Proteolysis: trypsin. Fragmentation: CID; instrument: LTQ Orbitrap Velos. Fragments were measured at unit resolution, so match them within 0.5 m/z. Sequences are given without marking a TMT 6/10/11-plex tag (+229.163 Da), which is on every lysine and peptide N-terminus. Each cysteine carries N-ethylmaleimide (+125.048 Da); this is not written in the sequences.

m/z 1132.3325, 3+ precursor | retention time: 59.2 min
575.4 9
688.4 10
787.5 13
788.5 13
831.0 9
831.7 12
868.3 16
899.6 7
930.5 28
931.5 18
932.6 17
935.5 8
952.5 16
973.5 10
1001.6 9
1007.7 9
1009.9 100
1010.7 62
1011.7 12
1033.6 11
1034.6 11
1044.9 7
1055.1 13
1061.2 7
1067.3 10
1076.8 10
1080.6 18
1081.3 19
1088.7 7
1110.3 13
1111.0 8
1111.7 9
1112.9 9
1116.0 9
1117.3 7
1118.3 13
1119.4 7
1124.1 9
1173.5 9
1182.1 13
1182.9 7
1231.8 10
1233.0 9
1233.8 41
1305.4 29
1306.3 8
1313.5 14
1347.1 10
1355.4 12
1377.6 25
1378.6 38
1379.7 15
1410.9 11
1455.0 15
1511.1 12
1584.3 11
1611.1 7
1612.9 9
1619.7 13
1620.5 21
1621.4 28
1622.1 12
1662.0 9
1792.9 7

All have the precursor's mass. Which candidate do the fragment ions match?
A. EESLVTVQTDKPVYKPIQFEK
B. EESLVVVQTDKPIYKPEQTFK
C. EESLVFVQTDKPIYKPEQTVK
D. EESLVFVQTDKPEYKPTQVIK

Answer: C
Tally of matched b and y ions: 6 for A, 5 for B, 15 for C and 12 for D.

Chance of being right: 0.99
Peaks accounted for:
m/z 575.4: b3
m/z 688.4: b4
m/z 787.5: b5
m/z 788.5: y14+++
m/z 831.0: y10++
m/z 868.3: b11++
m/z 930.5: y6
m/z 931.5: y6 isotope
m/z 973.5: b13++
m/z 1009.9: y11++
m/z 1033.6: b7
m/z 1067.3: y12++
m/z 1182.1: y14++
m/z 1377.6: b10